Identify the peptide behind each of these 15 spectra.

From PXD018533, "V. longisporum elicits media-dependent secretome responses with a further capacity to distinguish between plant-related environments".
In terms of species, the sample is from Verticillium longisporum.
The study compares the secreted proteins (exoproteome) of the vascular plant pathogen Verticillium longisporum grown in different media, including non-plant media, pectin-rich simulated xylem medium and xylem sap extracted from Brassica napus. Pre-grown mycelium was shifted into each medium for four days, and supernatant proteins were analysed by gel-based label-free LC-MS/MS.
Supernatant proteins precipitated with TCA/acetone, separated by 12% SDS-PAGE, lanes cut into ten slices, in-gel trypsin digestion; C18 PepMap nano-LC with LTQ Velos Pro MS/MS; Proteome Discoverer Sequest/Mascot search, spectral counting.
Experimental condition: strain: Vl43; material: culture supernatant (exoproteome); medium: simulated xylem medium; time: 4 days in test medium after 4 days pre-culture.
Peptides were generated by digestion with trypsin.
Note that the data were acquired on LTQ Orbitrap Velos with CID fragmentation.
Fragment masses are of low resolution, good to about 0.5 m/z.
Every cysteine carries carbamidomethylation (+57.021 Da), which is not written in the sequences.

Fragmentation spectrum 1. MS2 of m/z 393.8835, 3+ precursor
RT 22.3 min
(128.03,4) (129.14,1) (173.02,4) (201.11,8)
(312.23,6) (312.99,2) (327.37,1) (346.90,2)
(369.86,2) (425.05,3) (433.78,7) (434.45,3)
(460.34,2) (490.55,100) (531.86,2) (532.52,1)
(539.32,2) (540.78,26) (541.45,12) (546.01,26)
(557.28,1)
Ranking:
* VTIQDYAGGKK (firm)
Formula: C52H86N14O17; Calculated mass: 1178.6295 Da; Matched intensity: 73%
Labelled peaks:
mz,ion
490.55,y_9^2
540.78,y_10^2
201.11,b_2
433.78,y_8^2
312.23,y_6^2
173.02,a_2
460.34,y_5
539.32,b_5-18
557.28,b_5

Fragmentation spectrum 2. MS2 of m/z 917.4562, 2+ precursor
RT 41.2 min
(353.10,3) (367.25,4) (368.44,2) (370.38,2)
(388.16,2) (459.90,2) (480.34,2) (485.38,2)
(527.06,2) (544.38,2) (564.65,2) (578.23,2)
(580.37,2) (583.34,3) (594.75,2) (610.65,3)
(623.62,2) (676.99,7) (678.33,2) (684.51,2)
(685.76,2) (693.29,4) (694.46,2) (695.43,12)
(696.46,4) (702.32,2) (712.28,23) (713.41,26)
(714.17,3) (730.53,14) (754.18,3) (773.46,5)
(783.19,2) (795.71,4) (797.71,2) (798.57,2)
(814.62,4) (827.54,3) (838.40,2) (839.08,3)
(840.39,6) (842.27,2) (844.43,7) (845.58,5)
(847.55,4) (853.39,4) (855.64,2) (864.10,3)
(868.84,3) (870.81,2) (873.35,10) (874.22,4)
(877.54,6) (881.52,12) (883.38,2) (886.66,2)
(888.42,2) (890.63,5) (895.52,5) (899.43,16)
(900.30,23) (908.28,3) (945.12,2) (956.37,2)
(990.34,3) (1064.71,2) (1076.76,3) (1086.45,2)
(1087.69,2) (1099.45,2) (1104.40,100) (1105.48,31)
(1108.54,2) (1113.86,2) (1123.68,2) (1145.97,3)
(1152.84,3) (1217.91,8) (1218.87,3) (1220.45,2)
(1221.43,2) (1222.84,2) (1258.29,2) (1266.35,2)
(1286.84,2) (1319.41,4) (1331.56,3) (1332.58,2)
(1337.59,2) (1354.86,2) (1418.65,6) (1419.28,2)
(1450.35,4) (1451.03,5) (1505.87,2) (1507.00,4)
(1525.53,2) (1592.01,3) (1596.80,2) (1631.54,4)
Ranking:
* GTLGSSNIPYSYNLYGK (firm)
Formula: C83H124N20O27; Calculated mass: 1832.8945 Da; Matched intensity: 42%
Labelled peaks:
mz,ion
1104.40,y_9
1105.48,y_9 M+1
713.41,b_8-17
712.28,b_8-18
730.53,b_8
844.43,y_7
1418.65,y_12
367.25,y_3
1331.56,y_11
1505.87,y_13
1086.45,y_9-18
1332.58,y_11 M+1
368.44,y_3 M+1

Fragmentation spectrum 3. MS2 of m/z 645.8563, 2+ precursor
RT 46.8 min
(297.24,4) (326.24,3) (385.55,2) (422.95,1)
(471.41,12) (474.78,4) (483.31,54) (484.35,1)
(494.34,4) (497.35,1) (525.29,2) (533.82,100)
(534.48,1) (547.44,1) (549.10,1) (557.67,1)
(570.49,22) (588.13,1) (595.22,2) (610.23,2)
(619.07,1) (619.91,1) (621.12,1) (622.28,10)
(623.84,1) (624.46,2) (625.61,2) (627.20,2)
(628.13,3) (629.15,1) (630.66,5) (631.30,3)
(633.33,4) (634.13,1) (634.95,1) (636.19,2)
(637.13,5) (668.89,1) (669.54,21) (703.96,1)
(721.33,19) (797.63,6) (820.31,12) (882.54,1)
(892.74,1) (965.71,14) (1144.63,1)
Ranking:
* GRAWVVKDGFR (good)
Formula: C59H91N19O14; Calculated mass: 1289.6993 Da; Matched intensity: 32%
Labelled peaks:
mz,ion
570.49,b_5
669.54,b_6
721.33,y_6
471.41,b_4
820.31,y_7
622.28,y_5
797.63,b_7
637.13,p-18^2
494.34,y_4

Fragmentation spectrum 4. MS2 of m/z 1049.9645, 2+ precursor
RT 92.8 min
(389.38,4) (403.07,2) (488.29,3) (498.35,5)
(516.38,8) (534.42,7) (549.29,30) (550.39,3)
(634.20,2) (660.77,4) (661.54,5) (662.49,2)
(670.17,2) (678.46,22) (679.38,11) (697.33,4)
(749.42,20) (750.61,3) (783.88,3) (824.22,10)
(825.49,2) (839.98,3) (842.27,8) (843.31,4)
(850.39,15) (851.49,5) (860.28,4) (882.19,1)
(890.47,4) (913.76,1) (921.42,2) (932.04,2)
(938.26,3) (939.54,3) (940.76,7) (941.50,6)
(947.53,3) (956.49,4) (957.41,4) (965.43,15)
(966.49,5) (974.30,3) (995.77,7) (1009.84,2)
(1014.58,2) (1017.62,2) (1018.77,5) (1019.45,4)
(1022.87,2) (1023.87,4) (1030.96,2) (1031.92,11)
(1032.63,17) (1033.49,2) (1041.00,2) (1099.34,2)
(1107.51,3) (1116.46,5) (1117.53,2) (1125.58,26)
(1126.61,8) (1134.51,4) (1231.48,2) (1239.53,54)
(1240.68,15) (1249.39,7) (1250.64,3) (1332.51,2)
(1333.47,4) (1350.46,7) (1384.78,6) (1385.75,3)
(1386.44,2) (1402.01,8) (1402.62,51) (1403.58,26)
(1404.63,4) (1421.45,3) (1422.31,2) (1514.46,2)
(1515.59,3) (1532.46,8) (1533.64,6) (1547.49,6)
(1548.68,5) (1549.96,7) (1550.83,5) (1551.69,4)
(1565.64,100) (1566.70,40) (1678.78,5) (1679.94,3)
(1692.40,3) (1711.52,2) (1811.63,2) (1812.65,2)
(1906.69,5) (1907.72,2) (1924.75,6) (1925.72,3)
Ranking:
* FATTIYYNCDTAECTLR (firm)
Formula: C90H135N23O31S2; Calculated mass: 2097.9136 Da; Matched intensity: 65%
Labelled peaks:
mz,ion
1565.64,y_12
1239.53,y_10
1402.62,y_11
1566.70,y_12 M+1
549.29,y_4
1125.58,y_9
678.46,y_5
749.42,y_6
965.43,y_8
850.39,y_7
1240.68,y_10 M+1
1126.61,y_9 M+1
516.38,b_5-18
534.42,b_5
1249.39,b_10
1350.46,b_11
1924.75,b_16
1678.78,y_13
851.49,y_7 M+1
966.49,y_8 M+1
1116.46,b_9-18
1333.47,b_11-17
697.33,b_6
890.47,y_14^2
957.41,b_8-17
1134.51,b_9
389.38,y_3
956.49,b_8-18
839.98,y_13^2
1679.94,y_13 M+1
750.61,y_6 M+1
947.53,y_8-18
1925.72,b_16 M+1
1107.51,y_9-18
550.39,y_4 M+1
1332.51,b_11-18
1041.00,p-18^2
1231.48,b_10-18

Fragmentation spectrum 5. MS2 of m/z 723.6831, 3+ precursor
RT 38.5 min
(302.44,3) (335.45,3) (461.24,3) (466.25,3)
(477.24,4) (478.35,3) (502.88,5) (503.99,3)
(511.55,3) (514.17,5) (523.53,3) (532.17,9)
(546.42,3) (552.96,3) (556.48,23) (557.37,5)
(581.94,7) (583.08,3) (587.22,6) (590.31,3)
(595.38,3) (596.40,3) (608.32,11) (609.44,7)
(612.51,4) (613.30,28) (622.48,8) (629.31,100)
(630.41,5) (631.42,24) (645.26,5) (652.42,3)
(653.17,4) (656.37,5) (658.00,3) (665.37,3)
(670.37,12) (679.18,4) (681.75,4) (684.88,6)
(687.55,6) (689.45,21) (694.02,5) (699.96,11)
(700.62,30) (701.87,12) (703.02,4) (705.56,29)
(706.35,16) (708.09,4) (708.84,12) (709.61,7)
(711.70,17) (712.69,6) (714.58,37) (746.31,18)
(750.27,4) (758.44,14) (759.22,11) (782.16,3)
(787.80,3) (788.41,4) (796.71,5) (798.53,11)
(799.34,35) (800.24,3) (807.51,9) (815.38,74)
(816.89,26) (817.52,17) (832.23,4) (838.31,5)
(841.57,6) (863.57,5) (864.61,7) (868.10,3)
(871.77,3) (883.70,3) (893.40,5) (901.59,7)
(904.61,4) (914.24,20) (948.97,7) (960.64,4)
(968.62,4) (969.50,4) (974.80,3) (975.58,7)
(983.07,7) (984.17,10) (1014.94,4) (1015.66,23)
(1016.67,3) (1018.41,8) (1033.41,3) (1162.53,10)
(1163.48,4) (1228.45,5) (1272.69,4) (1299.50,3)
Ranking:
* TTYETPDGSLYTGLNPPAGSK (good)
Formula: C95H145N23O35; Calculated mass: 2168.0273 Da; Matched intensity: 8%
Labelled peaks:
mz,ion
556.48,y_6
670.37,y_7
798.53,b_15-18^2
984.17,y_19^2
807.51,b_15^2
1228.45,b_11
557.37,y_6 M+1
552.96,y_11^2

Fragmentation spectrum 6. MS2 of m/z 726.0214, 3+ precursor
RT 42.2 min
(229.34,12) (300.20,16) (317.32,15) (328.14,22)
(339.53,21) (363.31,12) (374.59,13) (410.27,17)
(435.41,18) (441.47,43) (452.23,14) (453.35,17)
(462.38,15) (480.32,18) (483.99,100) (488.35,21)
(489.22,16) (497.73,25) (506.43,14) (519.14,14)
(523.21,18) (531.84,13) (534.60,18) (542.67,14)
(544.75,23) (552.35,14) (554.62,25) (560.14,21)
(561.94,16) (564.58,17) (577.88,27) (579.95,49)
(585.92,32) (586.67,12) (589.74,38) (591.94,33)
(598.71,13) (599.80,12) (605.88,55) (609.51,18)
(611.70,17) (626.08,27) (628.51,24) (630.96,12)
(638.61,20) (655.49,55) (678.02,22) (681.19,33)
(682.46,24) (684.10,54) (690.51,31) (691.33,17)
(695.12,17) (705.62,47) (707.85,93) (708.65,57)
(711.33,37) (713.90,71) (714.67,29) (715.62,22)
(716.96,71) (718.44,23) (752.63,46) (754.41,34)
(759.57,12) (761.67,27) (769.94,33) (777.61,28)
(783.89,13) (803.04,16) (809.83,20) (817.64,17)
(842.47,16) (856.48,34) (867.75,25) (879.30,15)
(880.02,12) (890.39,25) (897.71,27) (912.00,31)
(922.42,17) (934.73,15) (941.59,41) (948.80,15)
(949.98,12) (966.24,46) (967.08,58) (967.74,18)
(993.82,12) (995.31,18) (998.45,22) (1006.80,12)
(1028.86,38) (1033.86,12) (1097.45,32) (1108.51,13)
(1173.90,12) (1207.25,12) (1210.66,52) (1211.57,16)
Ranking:
* TDYPGTESM[Oxidation]VIPTIPQPGEK (good)
Formula: C95H150N22O34S; Calculated mass: 2175.0406 Da; Matched intensity: 17%
Labelled peaks:
mz,ion
483.99,y_9^2
605.88,b_11^2
655.49,y_6
1210.66,b_11
752.63,b_14-18^2
589.74,y_11^2
1097.45,b_10
761.67,b_14^2
998.45,b_9
1211.57,b_11 M+1

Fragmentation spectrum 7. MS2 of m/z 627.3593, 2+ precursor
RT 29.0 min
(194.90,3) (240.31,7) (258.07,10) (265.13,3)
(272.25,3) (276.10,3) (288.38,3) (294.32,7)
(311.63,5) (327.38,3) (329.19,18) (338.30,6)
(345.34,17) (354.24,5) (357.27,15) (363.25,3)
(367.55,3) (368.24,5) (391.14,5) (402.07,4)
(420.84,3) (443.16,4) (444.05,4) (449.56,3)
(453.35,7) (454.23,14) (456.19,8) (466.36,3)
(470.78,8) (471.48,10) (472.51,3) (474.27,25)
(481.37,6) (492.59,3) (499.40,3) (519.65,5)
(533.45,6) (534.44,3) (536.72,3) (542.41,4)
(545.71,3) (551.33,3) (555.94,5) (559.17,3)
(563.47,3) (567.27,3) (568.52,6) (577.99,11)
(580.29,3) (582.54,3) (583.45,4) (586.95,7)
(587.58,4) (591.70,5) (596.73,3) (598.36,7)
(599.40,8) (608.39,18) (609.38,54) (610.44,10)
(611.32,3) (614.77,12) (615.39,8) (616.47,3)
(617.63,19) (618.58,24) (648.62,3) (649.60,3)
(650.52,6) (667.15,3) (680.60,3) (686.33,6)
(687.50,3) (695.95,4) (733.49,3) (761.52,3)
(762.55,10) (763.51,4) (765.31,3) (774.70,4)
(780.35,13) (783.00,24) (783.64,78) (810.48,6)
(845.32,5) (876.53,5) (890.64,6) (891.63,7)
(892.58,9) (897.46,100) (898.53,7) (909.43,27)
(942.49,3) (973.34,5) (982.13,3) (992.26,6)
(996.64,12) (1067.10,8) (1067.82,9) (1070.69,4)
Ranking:
* VSAVNPVLEPTK (firm)
Formula: C56H96N14O18; Calculated mass: 1252.7027 Da; Matched intensity: 49%
Labelled peaks:
mz,ion
897.46,y_8
783.64,y_7
909.43,b_9
474.27,y_4
618.58,p-18^2
329.19,a_4
345.34,y_3
357.27,b_4
454.23,b_5-17
780.35,b_8
996.64,y_9
577.99,y_11^2
258.07,b_3
471.48,b_5
762.55,b_8-18
1067.82,y_10
892.58,b_9-17
453.35,b_5-18
898.53,y_8 M+1
686.33,y_6
687.50,y_6 M+1
472.51,b_5 M+1
551.33,b_6-17

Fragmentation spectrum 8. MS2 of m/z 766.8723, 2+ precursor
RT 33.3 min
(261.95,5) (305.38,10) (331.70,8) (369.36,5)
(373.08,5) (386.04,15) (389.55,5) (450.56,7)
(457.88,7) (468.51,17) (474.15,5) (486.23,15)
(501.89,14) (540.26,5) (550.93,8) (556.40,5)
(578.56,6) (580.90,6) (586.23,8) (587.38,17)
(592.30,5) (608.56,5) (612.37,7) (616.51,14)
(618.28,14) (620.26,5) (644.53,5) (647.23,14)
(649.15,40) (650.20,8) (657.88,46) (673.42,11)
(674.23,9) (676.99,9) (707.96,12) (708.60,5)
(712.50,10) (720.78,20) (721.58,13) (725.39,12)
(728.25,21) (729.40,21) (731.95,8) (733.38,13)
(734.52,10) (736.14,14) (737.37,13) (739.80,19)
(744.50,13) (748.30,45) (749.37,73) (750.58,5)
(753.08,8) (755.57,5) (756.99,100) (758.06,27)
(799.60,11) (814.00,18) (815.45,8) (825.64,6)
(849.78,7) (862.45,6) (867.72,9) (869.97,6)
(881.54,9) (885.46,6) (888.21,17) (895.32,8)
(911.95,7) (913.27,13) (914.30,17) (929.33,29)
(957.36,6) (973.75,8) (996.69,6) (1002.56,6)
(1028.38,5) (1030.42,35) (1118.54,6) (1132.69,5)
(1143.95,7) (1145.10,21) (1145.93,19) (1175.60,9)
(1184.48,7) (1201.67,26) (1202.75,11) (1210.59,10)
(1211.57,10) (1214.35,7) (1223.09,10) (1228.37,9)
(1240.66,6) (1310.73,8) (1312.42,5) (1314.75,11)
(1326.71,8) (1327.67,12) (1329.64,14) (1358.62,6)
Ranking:
* FAIGNTNSPYYTGK (firm)
Formula: C70H101N17O22; Calculated mass: 1531.7307 Da; Matched intensity: 23%
Labelled peaks:
mz,ion
657.88,y_12^2
1030.42,y_9
929.33,y_8
1201.67,y_11
728.25,y_6
587.38,b_6-17
486.23,b_5-17
1329.64,b_12
1202.75,y_11 M+1
1314.75,y_12
1211.57,b_11-17
305.38,y_3
1210.59,b_11-18
1228.37,b_11
586.23,b_6-18
815.45,y_7
1184.48,y_11-17
1358.62,a_13
885.46,b_9-17
1312.42,b_12-17

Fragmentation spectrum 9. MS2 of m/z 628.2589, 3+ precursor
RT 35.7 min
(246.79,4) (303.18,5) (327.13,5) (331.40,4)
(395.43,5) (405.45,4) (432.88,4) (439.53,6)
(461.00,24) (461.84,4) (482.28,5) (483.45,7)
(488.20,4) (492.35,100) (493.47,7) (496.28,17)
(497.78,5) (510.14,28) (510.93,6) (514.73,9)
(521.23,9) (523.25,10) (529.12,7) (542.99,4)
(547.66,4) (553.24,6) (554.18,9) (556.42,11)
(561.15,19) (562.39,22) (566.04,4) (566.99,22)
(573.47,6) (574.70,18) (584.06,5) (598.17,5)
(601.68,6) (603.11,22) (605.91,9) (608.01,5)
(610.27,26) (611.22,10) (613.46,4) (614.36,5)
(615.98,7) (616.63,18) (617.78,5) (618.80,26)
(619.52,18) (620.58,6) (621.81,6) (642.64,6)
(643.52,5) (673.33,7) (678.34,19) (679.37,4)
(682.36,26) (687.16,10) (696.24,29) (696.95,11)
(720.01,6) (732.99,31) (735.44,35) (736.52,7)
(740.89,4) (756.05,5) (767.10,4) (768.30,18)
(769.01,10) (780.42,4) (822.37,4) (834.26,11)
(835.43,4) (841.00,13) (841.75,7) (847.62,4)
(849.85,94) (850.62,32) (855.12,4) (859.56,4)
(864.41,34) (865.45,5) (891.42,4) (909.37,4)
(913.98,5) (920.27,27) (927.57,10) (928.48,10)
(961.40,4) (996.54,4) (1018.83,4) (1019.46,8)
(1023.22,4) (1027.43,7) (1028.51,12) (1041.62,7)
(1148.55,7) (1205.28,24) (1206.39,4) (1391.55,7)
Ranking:
* QGGDM[Oxidation]ADNDVEGWPGYR (good)
Formula: C78H111N23O30S; Calculated mass: 1881.7588 Da; Matched intensity: 36%
Labelled peaks:
mz,ion
492.35,y_4
735.44,y_6
864.41,y_7
696.24,b_13^2
510.14,b_10^2
920.27,b_9
1205.28,b_12
461.00,b_9^2
603.11,b_12^2
678.34,y_5
574.70,b_11^2
1019.46,b_10
1148.55,b_11
673.33,b_7-18
736.52,y_6 M+1
1391.55,b_13
493.47,y_4 M+1
482.28,y_8^2
865.45,y_7 M+1
1206.39,b_12 M+1
679.37,y_5 M+1
488.20,b_5-17

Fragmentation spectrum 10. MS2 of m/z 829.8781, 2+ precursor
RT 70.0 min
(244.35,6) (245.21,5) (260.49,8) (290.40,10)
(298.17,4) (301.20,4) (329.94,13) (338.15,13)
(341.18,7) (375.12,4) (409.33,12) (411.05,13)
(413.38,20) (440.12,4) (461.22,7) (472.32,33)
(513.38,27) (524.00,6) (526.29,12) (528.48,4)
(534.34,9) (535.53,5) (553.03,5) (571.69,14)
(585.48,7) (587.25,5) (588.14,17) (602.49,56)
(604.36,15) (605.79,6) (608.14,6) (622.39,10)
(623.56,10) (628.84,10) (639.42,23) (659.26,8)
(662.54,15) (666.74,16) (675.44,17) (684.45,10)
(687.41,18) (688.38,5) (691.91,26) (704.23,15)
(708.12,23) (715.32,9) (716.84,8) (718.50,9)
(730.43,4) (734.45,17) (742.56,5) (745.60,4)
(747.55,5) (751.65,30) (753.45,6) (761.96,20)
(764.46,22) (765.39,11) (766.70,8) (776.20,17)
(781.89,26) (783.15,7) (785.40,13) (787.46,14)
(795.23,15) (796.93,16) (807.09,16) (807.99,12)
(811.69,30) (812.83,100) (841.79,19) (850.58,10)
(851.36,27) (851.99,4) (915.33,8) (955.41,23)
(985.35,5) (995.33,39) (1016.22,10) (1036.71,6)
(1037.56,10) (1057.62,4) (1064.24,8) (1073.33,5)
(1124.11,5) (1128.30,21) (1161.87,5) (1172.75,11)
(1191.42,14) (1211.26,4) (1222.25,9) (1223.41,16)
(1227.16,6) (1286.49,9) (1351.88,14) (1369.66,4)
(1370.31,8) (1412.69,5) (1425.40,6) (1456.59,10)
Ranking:
* YDPDNVFGQWFSLA (good)
Formula: C79H103N17O23; Calculated mass: 1657.7413 Da; Matched intensity: 12%
Labelled peaks:
mz,ion
851.36,b_7
955.41,y_8
687.41,b_6-17
588.14,b_5-17
704.23,b_6
623.56,y_5
1456.59,b_12
290.40,y_3
1037.56,y_9-17
688.38,b_6-17 M+1
587.25,b_5-18
1369.66,b_11

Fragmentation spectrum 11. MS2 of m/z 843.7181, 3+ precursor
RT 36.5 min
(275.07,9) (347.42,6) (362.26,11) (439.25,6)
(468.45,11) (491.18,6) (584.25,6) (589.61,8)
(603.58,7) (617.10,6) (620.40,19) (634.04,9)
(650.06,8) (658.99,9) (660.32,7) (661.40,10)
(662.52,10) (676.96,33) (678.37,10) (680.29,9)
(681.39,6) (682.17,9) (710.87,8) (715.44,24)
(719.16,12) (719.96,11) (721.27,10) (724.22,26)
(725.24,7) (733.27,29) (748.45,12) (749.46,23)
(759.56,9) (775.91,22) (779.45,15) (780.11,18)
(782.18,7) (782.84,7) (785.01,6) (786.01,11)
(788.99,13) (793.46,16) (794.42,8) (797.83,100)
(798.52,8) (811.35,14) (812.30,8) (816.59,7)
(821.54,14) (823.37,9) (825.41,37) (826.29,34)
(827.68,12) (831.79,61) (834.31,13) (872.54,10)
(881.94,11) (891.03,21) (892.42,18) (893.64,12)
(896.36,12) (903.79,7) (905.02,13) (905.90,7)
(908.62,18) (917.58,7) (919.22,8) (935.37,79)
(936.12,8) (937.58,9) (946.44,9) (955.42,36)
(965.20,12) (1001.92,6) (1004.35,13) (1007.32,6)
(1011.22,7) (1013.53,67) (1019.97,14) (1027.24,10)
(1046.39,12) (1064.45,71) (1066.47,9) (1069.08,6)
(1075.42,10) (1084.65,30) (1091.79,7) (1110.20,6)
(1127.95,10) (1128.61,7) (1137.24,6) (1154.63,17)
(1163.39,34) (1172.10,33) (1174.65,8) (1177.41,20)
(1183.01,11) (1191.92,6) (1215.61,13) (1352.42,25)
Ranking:
* VSSTEPHGLGGDSGALEWEEESAGK (firm)
Formula: C106H161N29O43; Calculated mass: 2528.1303 Da; Matched intensity: 53%
Labelled peaks:
mz,ion
797.83,b_17^2
935.37,y_8
1064.45,y_9
1013.53,y_20^2
955.42,b_19^2
1163.39,b_23^2
1172.10,y_23^2
676.96,b_15^2
1084.65,b_21^2
733.27,b_16^2
1352.42,b_15
749.46,y_7
891.03,b_18^2
1177.41,y_10
620.40,y_6
908.62,b_9
1154.63,b_23-18^2
811.35,y_16^2
1019.97,b_20^2
1215.61,y_24^2
788.99,b_17-18^2
896.36,y_18^2
719.16,y_21^3
1046.39,y_9-18
965.20,y_19^2
362.26,y_4
881.94,b_18-18^2
468.45,y_8^2
1127.95,b_22^2
275.07,y_3
946.44,b_19-18^2
782.84,y_15^2
1069.08,y_21-18^2
1191.92,b_24^2
491.18,y_5

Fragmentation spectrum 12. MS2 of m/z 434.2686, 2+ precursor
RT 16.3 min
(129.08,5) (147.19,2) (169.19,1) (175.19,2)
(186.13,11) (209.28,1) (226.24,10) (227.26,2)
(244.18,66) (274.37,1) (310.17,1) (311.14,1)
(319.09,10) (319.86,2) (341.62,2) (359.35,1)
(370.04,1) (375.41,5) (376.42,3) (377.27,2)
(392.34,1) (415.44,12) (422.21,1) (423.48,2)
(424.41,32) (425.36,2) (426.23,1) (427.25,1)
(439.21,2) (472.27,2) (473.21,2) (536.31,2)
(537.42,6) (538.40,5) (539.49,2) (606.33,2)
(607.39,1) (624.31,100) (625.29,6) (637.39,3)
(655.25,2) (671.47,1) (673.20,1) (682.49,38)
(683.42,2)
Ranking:
* GKPIIDPK (firm)
Formula: C40H70N10O11; Calculated mass: 866.5226 Da; Matched intensity: 68%
Labelled peaks:
mz,ion
624.31,b_6
244.18,y_2
682.49,y_6
186.13,b_2
226.24,y_2-18
625.29,b_6 M+1
129.08,y_1-18
341.62,y_6^2
147.19,y_1
606.33,b_6-18
683.42,y_6 M+1

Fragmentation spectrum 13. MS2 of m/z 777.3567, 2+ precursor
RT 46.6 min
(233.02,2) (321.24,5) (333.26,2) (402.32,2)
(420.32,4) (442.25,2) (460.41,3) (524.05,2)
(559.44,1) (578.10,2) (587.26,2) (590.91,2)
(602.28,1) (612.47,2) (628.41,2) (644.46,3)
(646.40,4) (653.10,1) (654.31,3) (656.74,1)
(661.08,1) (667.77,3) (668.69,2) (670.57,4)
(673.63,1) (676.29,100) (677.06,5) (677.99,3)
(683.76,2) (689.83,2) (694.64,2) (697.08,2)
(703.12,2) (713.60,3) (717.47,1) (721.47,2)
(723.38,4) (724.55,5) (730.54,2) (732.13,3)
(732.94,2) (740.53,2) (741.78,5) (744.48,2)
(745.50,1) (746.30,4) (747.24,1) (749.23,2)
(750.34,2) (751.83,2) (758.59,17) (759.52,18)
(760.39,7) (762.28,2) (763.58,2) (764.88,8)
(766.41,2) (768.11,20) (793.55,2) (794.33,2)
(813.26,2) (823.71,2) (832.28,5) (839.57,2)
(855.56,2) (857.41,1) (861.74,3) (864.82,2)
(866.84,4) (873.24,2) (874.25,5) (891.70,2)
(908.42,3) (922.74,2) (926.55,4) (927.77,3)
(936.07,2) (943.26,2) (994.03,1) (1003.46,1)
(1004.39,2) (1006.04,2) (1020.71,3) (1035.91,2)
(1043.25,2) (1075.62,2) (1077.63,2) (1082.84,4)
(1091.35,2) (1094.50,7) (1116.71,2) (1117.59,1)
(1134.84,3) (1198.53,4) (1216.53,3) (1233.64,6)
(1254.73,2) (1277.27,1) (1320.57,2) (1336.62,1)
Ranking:
* DSPCWNNFIVSSK (firm)
Formula: C68H100N18O22S; Calculated mass: 1552.6980 Da; Matched intensity: 40%
Labelled peaks:
mz,ion
676.29,y_11^2
768.11,p-18^2
1094.50,y_9
1233.64,b_10
874.25,b_7
321.24,y_3
420.32,y_4
646.40,b_5
460.41,b_4
908.42,y_8
1216.53,b_10-17
1254.73,y_10

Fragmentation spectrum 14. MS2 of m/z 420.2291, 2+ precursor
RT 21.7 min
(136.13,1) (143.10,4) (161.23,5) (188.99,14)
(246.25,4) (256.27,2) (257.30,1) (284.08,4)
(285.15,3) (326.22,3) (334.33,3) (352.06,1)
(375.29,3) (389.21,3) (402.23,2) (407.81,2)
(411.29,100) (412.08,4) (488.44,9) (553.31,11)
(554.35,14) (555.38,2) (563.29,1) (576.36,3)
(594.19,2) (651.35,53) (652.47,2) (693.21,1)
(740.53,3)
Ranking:
* STYIEVK (firm)
Formula: C38H62N8O13; Calculated mass: 838.4436 Da; Matched intensity: 77%
Labelled peaks:
mz,ion
411.29,p-18^2
651.35,y_5
188.99,b_2
488.44,y_4
161.23,a_2
246.25,y_2
326.22,y_5^2
576.36,b_5-18
375.29,y_3
652.47,y_5 M+1
594.19,b_5
136.13,immonium Y

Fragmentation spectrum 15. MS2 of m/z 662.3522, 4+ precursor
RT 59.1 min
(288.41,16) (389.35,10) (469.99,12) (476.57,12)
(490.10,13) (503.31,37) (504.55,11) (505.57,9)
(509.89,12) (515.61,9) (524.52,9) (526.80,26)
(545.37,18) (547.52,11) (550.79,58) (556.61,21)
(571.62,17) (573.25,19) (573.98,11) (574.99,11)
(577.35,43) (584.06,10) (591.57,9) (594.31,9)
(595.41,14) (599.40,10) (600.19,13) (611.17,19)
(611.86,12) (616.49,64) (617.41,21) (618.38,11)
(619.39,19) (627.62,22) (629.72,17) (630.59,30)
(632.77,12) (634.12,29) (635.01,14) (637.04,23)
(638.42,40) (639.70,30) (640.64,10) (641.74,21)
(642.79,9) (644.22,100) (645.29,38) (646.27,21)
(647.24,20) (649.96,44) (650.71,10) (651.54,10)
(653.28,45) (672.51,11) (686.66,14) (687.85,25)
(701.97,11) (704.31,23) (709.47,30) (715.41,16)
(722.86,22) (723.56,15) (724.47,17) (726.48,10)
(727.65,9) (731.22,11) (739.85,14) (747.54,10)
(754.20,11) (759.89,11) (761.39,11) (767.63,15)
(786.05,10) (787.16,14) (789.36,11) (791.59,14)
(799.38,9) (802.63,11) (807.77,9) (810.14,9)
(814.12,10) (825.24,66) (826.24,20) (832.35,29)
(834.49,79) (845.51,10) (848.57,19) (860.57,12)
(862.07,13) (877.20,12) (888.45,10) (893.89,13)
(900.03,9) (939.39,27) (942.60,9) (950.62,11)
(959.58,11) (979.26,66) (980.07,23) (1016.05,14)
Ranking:
* GVLVGGGEYFPGAAVQTDAQILNTIR (good)
Formula: C118H188N32O37; Calculated mass: 2645.3813 Da; Matched intensity: 22%
Labelled peaks:
mz,ion
834.49,y_16^2
979.26,b_10
616.49,y_5
638.42,b_14^2
503.31,y_4
832.35,b_9
687.85,b_15^2
980.07,b_10 M+1
617.41,y_5 M+1
1016.05,b_21^2
959.58,b_20^2
802.63,b_17^2
389.35,y_3
786.05,y_15^2